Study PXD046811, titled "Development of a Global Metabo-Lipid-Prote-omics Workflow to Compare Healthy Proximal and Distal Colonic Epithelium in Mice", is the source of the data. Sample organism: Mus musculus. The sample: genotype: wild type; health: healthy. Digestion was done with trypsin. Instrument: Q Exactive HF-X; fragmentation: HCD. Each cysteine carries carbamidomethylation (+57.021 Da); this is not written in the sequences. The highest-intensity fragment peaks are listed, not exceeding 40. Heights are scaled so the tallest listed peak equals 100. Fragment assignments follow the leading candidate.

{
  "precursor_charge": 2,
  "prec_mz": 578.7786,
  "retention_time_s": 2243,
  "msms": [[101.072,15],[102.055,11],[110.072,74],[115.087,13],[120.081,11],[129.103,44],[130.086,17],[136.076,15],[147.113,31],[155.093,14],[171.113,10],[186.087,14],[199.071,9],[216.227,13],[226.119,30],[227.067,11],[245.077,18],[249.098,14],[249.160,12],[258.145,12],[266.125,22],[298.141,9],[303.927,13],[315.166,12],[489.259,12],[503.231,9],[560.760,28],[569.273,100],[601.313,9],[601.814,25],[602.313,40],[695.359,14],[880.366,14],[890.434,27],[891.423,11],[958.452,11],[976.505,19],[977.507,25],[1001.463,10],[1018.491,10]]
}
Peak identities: 102.055 = imm(E), 110.072 = imm(H), 129.103 = y1-H2O, 130.086 = y1-NH3, 147.113 = y1, 171.113 = a2, 258.145 = y2-H2O, 958.452 = y8
Candidate sequences:
1. PTTDHIDTEK (confidence 60%)
2. other (confidence 40%)